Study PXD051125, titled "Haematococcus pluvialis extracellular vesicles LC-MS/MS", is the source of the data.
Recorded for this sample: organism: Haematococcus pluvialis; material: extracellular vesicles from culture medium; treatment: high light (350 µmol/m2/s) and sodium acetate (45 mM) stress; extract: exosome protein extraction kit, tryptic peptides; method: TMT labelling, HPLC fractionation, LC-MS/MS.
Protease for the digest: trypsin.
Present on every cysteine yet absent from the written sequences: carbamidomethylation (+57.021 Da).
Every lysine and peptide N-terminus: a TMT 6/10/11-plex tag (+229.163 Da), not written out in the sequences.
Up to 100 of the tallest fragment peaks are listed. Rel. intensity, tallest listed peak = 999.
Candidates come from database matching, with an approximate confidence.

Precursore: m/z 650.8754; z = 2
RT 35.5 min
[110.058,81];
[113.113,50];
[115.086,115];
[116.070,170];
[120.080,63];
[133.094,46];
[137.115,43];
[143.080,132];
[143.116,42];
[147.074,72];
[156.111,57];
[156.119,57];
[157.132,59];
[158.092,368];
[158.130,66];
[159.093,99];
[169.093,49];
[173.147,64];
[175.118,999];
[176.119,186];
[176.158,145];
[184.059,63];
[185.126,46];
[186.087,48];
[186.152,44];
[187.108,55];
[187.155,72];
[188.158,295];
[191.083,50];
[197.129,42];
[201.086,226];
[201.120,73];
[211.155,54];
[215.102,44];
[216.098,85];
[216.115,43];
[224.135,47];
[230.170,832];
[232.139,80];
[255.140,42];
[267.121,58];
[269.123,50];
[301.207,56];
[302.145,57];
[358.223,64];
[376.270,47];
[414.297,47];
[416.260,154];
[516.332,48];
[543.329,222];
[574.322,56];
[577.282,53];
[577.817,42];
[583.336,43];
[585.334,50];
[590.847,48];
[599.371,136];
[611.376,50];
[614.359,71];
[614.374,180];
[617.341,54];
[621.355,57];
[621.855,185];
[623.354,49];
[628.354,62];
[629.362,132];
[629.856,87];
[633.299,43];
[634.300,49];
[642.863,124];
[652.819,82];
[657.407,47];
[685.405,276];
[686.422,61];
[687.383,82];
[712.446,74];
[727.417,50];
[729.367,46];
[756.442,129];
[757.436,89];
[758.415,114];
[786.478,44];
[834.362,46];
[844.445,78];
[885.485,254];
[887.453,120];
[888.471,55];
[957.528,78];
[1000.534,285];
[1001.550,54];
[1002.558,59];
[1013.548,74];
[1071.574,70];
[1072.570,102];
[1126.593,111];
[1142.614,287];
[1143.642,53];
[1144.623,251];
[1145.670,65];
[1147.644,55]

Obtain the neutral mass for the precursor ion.
Neutral mass = 2 × (m/z − 1.00728) = 1299.736 Da.

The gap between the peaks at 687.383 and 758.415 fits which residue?
The difference is 71.032, which corresponds to alanine (A), residue mass 71.037.

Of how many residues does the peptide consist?
10 residues in total.

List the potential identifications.
ALEAAAEQLR
Reliability: 99%
Next best: nothing close

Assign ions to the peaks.
ion	m/z
y1	175.12
y3	416.26
y6	687.38
y7	758.42
y8	887.45
y9	1000.53
b1	301.21
b2	414.30
b3	543.33
b4	614.37
b5	685.41
b6	756.44
b7	885.49
b8	1013.55
y1-17	158.09
a5	657.41
tag ion	230.17
y1-17 M+1	159.09
y1 M+1	176.12

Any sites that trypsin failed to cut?
No, none.